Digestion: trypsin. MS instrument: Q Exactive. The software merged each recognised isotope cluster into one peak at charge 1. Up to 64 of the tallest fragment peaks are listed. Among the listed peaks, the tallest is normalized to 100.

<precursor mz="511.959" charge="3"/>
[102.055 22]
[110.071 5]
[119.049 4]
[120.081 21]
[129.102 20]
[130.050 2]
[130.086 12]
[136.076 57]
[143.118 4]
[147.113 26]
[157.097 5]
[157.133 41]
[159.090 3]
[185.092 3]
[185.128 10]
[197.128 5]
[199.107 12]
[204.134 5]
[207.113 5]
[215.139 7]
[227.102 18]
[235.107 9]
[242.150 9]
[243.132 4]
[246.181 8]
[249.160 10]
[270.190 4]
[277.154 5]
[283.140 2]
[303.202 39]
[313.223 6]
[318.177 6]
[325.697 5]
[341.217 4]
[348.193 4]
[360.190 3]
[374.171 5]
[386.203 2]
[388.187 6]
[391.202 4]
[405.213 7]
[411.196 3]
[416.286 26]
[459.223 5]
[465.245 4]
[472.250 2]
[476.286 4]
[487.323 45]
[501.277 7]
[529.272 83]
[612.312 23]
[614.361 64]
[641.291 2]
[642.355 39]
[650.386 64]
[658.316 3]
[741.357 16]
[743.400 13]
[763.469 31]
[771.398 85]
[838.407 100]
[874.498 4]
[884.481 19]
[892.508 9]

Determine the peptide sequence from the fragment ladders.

Neutral precursor mass: 1532.855 Da, from m/z 511.959 at charge 3+.

y fragments, read from the C-terminus, starting with one water and one proton (19.018):
y1 147.113: +128.095 = K
y2 246.181: +99.068 = V
y3 303.202: +57.021 = G
y4 416.286: +113.084 = L/I
y5 487.323: +71.037 = A
y6 650.386: +163.063 = Y
y7 763.469: +113.083 = L/I
y8 892.508: +129.039 = E
Gap between the last y ion and the whole peptide (MH+): 641.35 = an open gap

Reading the b ions from the N-terminus, with a proton (1.007) as the start:
b2 270.190: +269.183 = a gap that may be L/I + R (this step gives no order)
b4 472.250: +202.060 = a gap that may be A + M, or D + S (this step gives no order)
b5 529.272: +57.022 = G
b6 642.355: +113.083 = L/I
b7 771.398: +129.043 = E
b8 884.481: +113.083 = L/I

Partial sequence: <269.183><202.060>GLELYALGVK. L stands for leucine or isoleucine, which have the same mass.

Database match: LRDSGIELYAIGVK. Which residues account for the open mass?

- LR: calculated 269.185, observed 269.183
- DS: calculated 202.059, observed 202.060
Its calculated mass is 1532.856 Da, and the precursor gives 1532.855.

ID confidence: secure, 99%
Interpreted peaks: 147.113 (y1), 246.181 (y2), 303.202 (y3), 416.286 (y4), 487.323 (y5), 650.386 (y6), 325.697 (y6++), 763.469 (y7), 892.508 (y8), 270.190 (b2), 472.250 (b4), 529.272 (b5), 642.355 (b6), 771.398 (b7), 386.203 (b7++), 884.481 (b8), 129.102 (y1-H2O), 130.086 (y1-NH3), 874.498 (y8-H2O), 501.277 (a5), 614.361 (a6), 743.400 (a7), 157.097 (int(GV)), 157.133 (int(AI-CO)), 185.128 (int(AI)), 207.113 (int(YA-CO)), 215.139 (int(IE-CO)), 235.107 (int(YA)), 242.150 (int(AIG)), 243.132 (int(IE)), 249.160 (int(LY-CO)), 277.154 (int(LY)), 341.217 (int(AIGV)), 348.193 (int(LYA)), 405.213 (int(YAIG)), 102.055 (Imm-E), 136.076 (Imm-Y)